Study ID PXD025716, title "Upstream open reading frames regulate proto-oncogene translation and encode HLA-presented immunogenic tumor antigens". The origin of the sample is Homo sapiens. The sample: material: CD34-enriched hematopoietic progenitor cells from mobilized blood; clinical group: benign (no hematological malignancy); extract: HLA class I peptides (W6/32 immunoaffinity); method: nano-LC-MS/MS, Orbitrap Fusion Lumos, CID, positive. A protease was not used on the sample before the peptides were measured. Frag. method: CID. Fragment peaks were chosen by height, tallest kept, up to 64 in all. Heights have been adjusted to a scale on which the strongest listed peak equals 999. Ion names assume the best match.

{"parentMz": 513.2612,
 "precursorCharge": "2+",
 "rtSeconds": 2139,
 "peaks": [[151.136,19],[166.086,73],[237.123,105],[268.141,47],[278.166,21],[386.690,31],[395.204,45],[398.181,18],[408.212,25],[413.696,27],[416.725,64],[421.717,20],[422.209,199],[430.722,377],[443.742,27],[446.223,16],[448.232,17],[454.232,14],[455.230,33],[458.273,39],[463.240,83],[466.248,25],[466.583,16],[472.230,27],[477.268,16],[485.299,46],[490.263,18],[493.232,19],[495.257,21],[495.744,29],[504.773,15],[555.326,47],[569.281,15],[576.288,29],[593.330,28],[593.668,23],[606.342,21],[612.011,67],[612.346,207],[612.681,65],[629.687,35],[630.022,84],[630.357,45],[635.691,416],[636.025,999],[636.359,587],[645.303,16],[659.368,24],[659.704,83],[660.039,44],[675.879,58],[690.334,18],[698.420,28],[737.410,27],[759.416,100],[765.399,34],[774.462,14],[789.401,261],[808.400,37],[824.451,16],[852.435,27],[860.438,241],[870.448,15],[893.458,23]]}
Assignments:
430.722,b8(2+)
789.401,b7
860.438,b8
422.209,b8-NH3(2+)
237.123,y2
166.086,y1
395.204,b7(2+)
386.690,b7-NH3(2+)
576.288,b5
421.717,b8-H2O(2+)
690.334,b6
448.232,b4
Putative peptide: GRYAQNVAF, probability 99%
Mods: none; Error: -1.2 ppm; Protein match: Zinc finger protein 32 (ZNF32, P17041); Position in protein: 14-22; Neutral mass: 1024.508 Da; Order not shown by the fragments: G1-A4